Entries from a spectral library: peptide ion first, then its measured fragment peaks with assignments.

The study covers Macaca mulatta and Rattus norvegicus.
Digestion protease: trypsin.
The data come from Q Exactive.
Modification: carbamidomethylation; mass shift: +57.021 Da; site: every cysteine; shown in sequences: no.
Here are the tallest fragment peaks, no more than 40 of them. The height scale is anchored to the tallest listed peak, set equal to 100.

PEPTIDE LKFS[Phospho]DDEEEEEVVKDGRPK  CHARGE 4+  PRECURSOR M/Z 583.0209
> 227.101 = 22
> 231.096 = 24 internal-EE-CO
> 241.080 = 51 internal-EE-H2O
> 242.185 = 36 b2
> 244.165 = 27 y2
> 250.139 = 92
> 259.091 = 37 internal-EE
> 341.217 = 51
> 344.667 = 22 b6-H3PO4++
> 359.679 = 45
> 370.123 = 32
> 410.237 = 31
> 447.149 = 22
> 449.774 = 22 y8++
> 457.287 = 67 y4
> 463.739 = 35
> 514.297 = 43 y9++
> 523.323 = 23
> 569.816 = 28 y10-H2O++
> 572.312 = 100 y5
> 578.817 = 64 y10++
> 620.373 = 59
> 633.295 = 31
> 634.338 = 46 y11-H2O++
> 643.339 = 86 y11++
> 688.330 = 52 b6-H3PO4
> 689.848 = 25
> 698.853 = 34 y12-H2O++
> 699.355 = 40 y12-H2O++ isotope
> 700.408 = 93 y6
> 707.861 = 64 y12++
> 718.350 = 47
> 754.370 = 28
> 763.371 = 22 y13-H2O++
> 786.301 = 43 b6
> 799.477 = 90 y7
> 817.368 = 32 b7-H3PO4
> 821.394 = 23
> 936.419 = 22
> 1248.588 = 29
ID confidence: almost certain